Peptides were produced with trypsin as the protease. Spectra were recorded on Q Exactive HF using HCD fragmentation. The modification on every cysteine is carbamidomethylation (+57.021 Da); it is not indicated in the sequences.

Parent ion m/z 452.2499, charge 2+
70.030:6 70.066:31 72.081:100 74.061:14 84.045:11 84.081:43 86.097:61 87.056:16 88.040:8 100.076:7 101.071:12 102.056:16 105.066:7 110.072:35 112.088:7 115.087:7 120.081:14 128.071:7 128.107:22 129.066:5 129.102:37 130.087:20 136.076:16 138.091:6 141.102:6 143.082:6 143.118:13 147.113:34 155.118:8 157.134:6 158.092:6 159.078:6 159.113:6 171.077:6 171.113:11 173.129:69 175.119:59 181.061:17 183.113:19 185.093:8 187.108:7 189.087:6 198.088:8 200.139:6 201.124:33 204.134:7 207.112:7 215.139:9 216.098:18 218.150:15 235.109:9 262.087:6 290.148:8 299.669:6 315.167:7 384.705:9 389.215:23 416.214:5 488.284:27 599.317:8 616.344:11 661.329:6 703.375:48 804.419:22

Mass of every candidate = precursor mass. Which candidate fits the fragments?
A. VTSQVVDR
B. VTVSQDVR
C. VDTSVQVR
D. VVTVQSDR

A; VTSQVVDR. b and y ion matches: 9 for A, 5 for B, 2 for C and 3 for D.

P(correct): 99%
Ion assignments: 72.081 Imm-V, 74.061 Imm-T, 84.045 Imm-Q-NH3, 88.040 Imm-D, 101.071 Imm-Q, 112.088 Imm-R-NH3, 158.092 y(1)-NH3, 171.077 int. TS-H2O, 173.129 a(2), 175.119 y(1), 183.113 b(2)-H2O, 189.087 int. TS, 198.088 int. SQ-H2O, 201.124 b(2), 216.098 int. SQ, 290.148 y(2), 299.669 y(5)-H2O++, 315.167 int. SQV, 389.215 y(3), 416.214 b(4), 488.284 y(4), 599.317 y(5)-NH3, 616.344 y(5), 703.375 y(6), 804.419 y(7)